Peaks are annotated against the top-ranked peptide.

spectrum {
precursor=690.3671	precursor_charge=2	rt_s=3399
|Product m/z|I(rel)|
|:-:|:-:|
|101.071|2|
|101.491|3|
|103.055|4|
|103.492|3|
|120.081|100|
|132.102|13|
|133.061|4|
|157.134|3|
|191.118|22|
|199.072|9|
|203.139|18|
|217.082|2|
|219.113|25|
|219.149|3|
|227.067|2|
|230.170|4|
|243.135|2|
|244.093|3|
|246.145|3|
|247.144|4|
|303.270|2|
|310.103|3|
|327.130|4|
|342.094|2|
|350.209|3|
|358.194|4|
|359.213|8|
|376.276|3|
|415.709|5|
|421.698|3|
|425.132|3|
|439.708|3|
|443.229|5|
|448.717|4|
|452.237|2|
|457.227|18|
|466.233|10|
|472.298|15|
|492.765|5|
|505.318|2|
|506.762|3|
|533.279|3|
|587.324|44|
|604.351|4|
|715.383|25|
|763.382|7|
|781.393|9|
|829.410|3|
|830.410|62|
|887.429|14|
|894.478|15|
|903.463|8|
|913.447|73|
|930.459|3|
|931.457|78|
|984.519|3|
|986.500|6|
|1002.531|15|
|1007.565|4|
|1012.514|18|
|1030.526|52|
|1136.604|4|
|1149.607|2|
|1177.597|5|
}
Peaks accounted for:
m/z 101.07: imm(Q)
m/z 120.08: imm(F)
m/z 132.10: y1
m/z 191.12: int(FA-CO)
m/z 199.07: int(DT-H2O)
m/z 203.14: y2
m/z 217.08: int(DT)
m/z 219.11: int(FA)
m/z 219.15: int(VF-CO)
m/z 230.17: whole tag
m/z 244.09: int(DQ)
m/z 247.14: int(VF)
m/z 350.21: y3
m/z 359.21: b1
m/z 472.30: b2
m/z 587.32: b3
m/z 715.38: b4
m/z 830.41: b5
m/z 903.46: a6
m/z 913.45: b6-H2O
m/z 931.46: b6
m/z 1002.53: a7
m/z 1012.51: b7-H2O
m/z 1030.53: b7
m/z 1149.61: a8
m/z 1177.60: b8
Peptide call: [+229.1629]-ELDQDTVFAL
Confidence in the match: 99%
Close rivals: none
Mods: a TMT 6/10/11-plex tag on the N-terminus
Calculated monoisotopic mass: 1378.7183 Da
Error: +1.0 ppm
Backbone bonds with an ion: 9 of 9
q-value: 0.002
Specificity: one end was not made by the enzyme

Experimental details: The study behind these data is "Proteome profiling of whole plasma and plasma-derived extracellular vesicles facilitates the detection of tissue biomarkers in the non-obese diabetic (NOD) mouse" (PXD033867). Sampled organism(s): Mus musculus. Experimental condition: strain: NOD; fraction: HiRIEF fraction 01. Proteolytic enzyme: trypsin. Acquisition: HCD on Q Exactive HF.